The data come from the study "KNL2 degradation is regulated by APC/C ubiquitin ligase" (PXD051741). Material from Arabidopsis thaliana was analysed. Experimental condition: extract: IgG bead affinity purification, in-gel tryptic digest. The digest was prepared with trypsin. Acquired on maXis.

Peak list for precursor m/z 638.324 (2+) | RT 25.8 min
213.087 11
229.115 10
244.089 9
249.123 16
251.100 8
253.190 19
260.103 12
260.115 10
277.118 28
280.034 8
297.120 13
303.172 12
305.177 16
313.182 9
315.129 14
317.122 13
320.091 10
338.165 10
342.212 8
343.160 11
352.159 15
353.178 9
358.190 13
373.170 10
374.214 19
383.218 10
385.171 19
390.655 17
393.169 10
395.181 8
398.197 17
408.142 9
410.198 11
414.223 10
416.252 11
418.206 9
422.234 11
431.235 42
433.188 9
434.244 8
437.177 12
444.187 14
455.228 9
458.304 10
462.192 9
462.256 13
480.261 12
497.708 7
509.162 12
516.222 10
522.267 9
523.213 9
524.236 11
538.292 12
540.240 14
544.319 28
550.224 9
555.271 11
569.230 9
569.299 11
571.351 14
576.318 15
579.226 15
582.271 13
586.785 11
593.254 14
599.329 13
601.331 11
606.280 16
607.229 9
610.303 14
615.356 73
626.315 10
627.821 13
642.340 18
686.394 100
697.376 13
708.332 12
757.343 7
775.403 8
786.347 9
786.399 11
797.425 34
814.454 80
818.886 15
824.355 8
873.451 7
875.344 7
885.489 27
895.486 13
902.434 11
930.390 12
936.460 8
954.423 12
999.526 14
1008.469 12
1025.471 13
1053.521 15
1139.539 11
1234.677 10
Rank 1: FENAQAAIGAQR, firm
Mods: none | Intensity explained: 35% | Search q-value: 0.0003 | Precursor neutral mass: 1274.633 Da
What each peak is: a2 249.12 | b2 277.12 | int(ENA-H2O) 297.12 | int(ENA) 315.13 | y3 374.21 | y4 431.24 | b4-H2O 444.19 | y5 544.32 | y6 615.36 | y7 686.39 | y8-NH3 797.43 | y8 814.45 | y9 885.49 | b9 902.43 | y10 999.53